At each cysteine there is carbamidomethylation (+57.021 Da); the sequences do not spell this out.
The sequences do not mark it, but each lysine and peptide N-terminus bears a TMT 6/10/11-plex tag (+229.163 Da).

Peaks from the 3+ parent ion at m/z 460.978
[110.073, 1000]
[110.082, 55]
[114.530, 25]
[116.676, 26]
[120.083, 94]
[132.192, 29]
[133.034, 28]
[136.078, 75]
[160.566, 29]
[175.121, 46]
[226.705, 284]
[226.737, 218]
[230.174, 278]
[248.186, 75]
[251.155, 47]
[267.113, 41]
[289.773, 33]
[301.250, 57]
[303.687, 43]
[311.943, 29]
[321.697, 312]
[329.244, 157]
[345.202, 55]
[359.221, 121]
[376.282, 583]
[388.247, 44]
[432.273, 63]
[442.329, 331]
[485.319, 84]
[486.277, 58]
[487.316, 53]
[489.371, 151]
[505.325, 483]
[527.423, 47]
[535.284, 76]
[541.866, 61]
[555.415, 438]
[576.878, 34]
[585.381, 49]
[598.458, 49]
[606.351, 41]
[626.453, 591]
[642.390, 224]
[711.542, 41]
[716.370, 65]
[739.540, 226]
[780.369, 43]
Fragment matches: 376.282 y1, 505.325 y2, 642.390 y3, 321.697 y3 2+, 329.244 b1, 442.329 b2, 555.415 b3, 626.453 b4, 739.540 b5, 487.316 y2-H2O, 301.250 a1, 527.423 a3, 598.458 a4, 711.542 a5, 251.155 int(LH), 267.113 int(HE), 110.073 immonium H, 230.174 cleaved tag
Suggested sequence: VLIALHEK (99%)
Modified residues: only the fixed ones
Molecular formula: C59[13C]8H115N13[15N]2O15
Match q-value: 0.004
Precursor neutral mass: 1379.912 Da
Order not fixed by the main ion series: none

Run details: The sample is from Arabidopsis thaliana. Sample conditions: material: whole seedlings. The protein sample was treated with trypsin for digestion. The fragmentation method was HCD, and the measurements were made on Q Exactive.